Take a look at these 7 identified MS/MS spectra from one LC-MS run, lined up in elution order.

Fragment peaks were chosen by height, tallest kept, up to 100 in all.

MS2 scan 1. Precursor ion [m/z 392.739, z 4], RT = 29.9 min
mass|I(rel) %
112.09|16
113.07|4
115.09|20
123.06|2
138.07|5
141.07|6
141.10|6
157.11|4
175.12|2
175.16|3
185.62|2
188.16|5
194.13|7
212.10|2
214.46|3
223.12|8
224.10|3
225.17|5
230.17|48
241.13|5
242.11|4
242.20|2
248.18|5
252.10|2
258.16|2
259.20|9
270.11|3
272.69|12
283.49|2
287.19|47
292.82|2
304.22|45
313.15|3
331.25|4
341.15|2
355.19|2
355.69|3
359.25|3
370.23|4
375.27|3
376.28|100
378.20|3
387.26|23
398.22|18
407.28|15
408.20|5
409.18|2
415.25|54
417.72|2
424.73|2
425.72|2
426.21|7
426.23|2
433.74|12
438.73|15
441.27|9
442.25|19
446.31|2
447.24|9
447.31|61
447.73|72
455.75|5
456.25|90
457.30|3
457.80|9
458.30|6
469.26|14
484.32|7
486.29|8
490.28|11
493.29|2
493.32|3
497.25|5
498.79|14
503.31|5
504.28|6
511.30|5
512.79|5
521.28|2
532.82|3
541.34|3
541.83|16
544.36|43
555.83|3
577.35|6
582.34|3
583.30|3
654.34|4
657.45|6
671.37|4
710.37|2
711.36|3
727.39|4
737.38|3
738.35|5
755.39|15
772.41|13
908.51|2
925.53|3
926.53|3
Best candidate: (tmt)-GQAN(-nh3)ATRIPAK(tmt) (0.90)
Chemical formula: C63[13C]8H120N18[15N]2O19 | Calculated monoisotopic mass: 1566.9248 Da | Species: Homo sapiens
Ions assigned:
112.09  imm R-NH3
230.17  whole tag
252.10  int. N(-nh3)AT-H2O
258.16  int. TR
259.20  a1
270.11  int. N(-nh3)AT
272.69  y3++
287.19  b1
341.15  int. AN(-nh3)AT
359.25  y1-NH3
376.28  y1
387.26  a2
398.22  b2-NH3
407.28  y5++
415.25  b2
447.24  b7-H2O++
447.31  y2
447.73  b7-NH3++
456.25  b7++
457.80  y6++
469.26  b3-NH3
484.32  y7-H2O++
486.29  b3
493.32  y7++
504.28  b8-NH3++
512.79  b8++
532.82  y8-H2O++
541.83  y8++
544.36  y3
577.35  y9++
583.30  b4
654.34  b5
657.45  y4
727.39  a6
737.38  b6-H2O
755.39  b6

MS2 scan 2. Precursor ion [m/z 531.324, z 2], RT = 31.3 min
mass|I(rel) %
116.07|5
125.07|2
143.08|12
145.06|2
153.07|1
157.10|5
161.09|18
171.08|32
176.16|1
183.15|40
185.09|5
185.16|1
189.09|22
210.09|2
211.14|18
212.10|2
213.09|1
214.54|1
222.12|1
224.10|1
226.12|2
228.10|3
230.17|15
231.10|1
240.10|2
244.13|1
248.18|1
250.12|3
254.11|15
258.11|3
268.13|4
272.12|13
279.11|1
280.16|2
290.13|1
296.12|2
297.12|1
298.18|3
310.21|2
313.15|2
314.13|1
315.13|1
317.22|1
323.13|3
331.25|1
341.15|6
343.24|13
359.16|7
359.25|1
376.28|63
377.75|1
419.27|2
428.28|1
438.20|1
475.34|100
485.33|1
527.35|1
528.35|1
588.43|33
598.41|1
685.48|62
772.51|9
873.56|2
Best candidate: TSTSPIVK(tmt) (0.99)
Chemical formula: C44[13C]4H85N10[15N]O15 | Calculated monoisotopic mass: 1060.6331 Da
Ions assigned:
157.10  int. SP-CO
161.09  a2
171.08  b2-H2O
183.15  int. PI-CO
185.09  int. SP
189.09  b2
211.14  int. PI
230.17  whole tag
272.12  b3-H2O
280.16  int. SPI-H2O
290.13  b3
298.18  int. SPI
310.21  int. PIV
343.24  y4++
359.16  b4-H2O
359.25  y1-NH3
376.28  y1
377.75  y5-H2O++
428.28  y6-H2O++
475.34  y2
588.43  y3
685.48  y4
772.51  y5
873.56  y6

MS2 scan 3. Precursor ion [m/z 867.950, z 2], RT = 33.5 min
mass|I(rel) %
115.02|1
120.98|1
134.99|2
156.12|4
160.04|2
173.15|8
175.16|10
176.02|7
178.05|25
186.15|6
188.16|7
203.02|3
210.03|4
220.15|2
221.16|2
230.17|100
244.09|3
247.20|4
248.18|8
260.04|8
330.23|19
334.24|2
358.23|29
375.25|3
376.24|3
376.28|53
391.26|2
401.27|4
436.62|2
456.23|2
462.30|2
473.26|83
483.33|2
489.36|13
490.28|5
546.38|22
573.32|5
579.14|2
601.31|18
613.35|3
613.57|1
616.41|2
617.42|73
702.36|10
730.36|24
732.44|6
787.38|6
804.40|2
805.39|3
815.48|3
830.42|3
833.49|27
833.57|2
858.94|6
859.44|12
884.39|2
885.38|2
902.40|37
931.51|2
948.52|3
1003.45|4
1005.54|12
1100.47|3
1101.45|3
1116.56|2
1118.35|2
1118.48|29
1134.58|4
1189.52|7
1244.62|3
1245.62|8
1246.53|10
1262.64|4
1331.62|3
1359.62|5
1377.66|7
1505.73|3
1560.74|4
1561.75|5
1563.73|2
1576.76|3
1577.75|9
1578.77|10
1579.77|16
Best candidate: (tmt)-QDQEGDTDAGLK(tmt) (0.99)
Chemical formula: C66[13C]8H121N17[15N]2O28 | Calculated monoisotopic mass: 1733.8838 Da | Species: Homo sapiens | Cleavage: one end was not made by the enzyme
Ions assigned:
230.17  whole tag
244.09  int. DQ
330.23  a1
358.23  b1
376.28  y1
456.23  b2-NH3
473.26  b2
489.36  y2
546.38  y3
573.32  a3
601.31  b3
617.42  y4
702.36  a4
730.36  b4
732.44  y5
787.38  b5
815.48  y6-H2O
833.49  y6
858.94  precursor-H2O++
859.44  precursor-NH3++
884.39  b6-H2O
885.38  b6-NH3
902.40  b6
948.52  y7
1003.45  b7
1005.54  y8
1100.47  b8-H2O
1101.45  b8-NH3
1116.56  y9-H2O
1118.48  b8
1134.58  y9
1189.52  b9
1244.62  y10-H2O
1245.62  y10-NH3
1246.53  b10
1262.64  y10
1331.62  a11
1359.62  b11
1377.66  y11

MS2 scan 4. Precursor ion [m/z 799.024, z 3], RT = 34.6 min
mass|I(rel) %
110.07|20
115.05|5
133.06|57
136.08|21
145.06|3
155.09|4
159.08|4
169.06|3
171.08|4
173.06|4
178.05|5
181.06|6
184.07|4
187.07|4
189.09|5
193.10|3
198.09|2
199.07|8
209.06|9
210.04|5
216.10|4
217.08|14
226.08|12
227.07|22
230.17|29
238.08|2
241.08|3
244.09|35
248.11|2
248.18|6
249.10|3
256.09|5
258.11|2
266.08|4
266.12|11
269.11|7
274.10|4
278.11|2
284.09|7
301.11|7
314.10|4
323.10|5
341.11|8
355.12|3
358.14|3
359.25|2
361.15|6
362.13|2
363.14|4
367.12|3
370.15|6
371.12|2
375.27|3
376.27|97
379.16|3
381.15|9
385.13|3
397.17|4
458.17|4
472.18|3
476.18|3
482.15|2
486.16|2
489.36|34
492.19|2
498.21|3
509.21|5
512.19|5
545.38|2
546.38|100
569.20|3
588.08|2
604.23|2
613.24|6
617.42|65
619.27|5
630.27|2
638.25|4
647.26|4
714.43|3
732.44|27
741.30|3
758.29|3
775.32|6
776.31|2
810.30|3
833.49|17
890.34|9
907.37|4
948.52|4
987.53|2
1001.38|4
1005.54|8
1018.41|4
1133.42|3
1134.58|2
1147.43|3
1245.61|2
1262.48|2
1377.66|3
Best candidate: DQGGYTMHQDQEGDTDAGLK(tmt) (0.99)
Chemical formula: C95[13C]4H152N27[15N]O39S | Calculated monoisotopic mass: 2394.0597 Da | Species: Homo sapiens
Ions assigned:
110.07  imm H
115.05  int. GG
136.08  imm Y
145.06  int. GD-CO
159.08  int. EG-CO
169.06  int. EG-H2O
173.06  int. GD
187.07  int. EG
189.09  int. DT-CO
199.07  int. DT-H2O
216.10  a2
217.08  int. DT
226.08  b2-H2O
227.07  b2-NH3
230.17  whole tag
244.09  b2
256.09  int. GDT-H2O
258.11  int. QE
266.12  int. HQ
269.11  int. MH
274.10  int. GDT
278.11  int. GGY
284.09  b3-NH3
301.11  b3
341.11  b4-NH3
358.14  b4
359.25  y1-NH3
370.15  int. TMH
376.27  y1
379.16  int. GGYT
381.15  int. HQD
397.17  int. MHQ
489.36  y2
498.21  int. TMHQ
509.21  int. HQDQ
512.19  int. MHQD
546.38  y3
604.23  b6-H2O
617.42  y4
714.43  y5-H2O
732.44  y5
833.49  y6
890.34  b8
948.52  y7
987.53  y8-H2O
1001.38  b9-NH3
1005.54  y8
1018.41  b9
1133.42  b10
1134.58  y9
1245.61  y10-NH3
1377.66  y11

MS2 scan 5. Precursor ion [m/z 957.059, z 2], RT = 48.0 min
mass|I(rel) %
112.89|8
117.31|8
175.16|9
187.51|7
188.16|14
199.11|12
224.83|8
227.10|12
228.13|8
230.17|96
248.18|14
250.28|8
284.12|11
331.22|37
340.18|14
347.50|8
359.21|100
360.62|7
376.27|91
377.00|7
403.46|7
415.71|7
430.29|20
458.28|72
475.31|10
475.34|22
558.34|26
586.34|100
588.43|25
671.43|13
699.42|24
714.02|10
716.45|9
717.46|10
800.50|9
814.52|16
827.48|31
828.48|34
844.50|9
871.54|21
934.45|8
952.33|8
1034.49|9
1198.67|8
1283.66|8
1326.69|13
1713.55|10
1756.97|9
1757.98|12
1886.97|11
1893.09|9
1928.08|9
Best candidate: (tmt)-EVQLQQSGPELVK(tmt) (0.99)
Chemical formula: C79[13C]8H147N19[15N]2O26 | Calculated monoisotopic mass: 1912.1035 Da
Ions assigned:
199.11  int. PE-CO
227.10  int. PE
228.13  int. VQ
230.17  whole tag
284.12  int. GPE
331.22  a1
340.18  int. PEL
359.21  b1
376.27  y1
430.29  a2
458.28  b2
475.34  y2
558.34  a3
586.34  b3
588.43  y3
671.43  a4
699.42  b4
814.52  y5
827.48  b5
871.54  y6

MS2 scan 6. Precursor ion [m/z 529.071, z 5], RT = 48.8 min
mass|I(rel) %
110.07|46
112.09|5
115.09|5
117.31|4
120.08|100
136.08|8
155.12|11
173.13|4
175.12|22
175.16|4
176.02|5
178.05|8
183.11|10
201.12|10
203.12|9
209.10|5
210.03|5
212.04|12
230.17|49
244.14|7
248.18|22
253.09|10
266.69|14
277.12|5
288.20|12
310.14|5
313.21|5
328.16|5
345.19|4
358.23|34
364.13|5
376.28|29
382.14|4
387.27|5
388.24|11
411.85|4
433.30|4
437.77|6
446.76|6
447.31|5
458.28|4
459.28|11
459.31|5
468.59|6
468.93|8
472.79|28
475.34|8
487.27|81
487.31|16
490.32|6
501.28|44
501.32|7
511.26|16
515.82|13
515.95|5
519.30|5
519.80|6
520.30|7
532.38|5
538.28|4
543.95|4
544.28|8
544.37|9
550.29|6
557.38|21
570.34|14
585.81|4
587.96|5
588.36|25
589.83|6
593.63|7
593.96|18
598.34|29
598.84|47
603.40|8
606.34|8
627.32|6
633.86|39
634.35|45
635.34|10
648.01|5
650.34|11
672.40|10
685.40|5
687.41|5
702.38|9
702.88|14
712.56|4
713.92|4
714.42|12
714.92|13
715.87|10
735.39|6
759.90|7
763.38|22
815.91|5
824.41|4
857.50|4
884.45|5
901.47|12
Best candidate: (tmt)-QEFEVMEDHAGTYGLGDRK(tmt) isolated at M+1 (0.99)
Chemical formula: C109[13C]8H180N28[15N]2O37S | Calculated monoisotopic mass: 2639.3055 Da | Species: Homo sapiens
Ions assigned:
110.07  imm H
112.09  imm R-NH3
120.08  imm F
136.08  imm Y
209.10  int. HA
230.17  whole tag
253.09  int. DH
266.69  y2++
277.12  int. EF
358.23  b1
364.13  int. EDH-H2O
376.28  y1
382.14  int. EDH
437.77  y6++
459.28  a2
468.59  y11+++
468.93  y11+++ iso1
487.27  b2
519.30  y7++
519.80  y7++ iso1
520.30  y7++ iso2
532.38  y2
589.83  y9-NH3++
593.63  y14+++
593.96  y14+++ iso1
598.34  y9++
598.84  y9++ iso1
606.34  a3
633.86  y10++
634.35  y10++ iso1
687.41  y4-NH3
702.38  y11++
702.88  y11++ iso1
735.39  a4
759.90  y12++
763.38  b4
815.91  y13-NH3++
824.41  y13++
857.50  y6-NH3

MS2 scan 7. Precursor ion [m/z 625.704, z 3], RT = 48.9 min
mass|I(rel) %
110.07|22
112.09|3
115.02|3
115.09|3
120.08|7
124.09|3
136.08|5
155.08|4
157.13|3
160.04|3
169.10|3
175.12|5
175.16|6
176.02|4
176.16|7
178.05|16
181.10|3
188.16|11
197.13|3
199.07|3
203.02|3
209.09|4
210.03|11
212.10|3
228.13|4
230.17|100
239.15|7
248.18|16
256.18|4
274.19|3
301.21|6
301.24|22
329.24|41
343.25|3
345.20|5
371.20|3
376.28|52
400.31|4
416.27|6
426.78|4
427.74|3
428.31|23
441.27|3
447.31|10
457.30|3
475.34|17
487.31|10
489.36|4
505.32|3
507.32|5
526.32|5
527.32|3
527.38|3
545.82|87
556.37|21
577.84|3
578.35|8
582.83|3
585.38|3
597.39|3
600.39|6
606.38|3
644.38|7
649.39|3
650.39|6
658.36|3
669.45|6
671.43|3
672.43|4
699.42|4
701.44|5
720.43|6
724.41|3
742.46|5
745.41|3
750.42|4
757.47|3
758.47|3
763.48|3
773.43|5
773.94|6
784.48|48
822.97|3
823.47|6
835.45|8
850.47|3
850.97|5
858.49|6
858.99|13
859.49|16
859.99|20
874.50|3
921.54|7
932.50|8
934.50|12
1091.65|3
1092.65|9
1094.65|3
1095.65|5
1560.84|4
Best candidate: (tmt)-VVQLDVRDNMVK(tmt) isolated at M+1 (0.99)
Chemical formula: C76[13C]8H146N20[15N]2O23S | Calculated monoisotopic mass: 1873.0861 Da | Species: Homo sapiens
Ions assigned:
112.09  imm R-NH3
230.17  whole tag
301.24  a1
329.24  b1
371.20  int. DVR
376.28  y1
400.31  a2
428.31  b2
475.34  y2
545.82  y7++
556.37  b3
577.84  b8++
606.38  y3
669.45  b4
720.43  y4
773.43  y11++
773.94  y11++ iso1
784.48  b5
835.45  y5

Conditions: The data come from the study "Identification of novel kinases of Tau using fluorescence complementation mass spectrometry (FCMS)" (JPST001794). Biological source: Homo sapiens. The study looks for new protein kinases that phosphorylate Tau, using fluorescence complementation mass spectrometry (FCMS) with Tau and kinase fluorescent fragment libraries. Candidate kinases were then tested by in vitro phosphorylation of Tau, with LC-MS/MS used to map the phosphosites. Sample conditions: treatment: in vitro phosphorylation by ZAP70. Digestion enzyme: trypsin.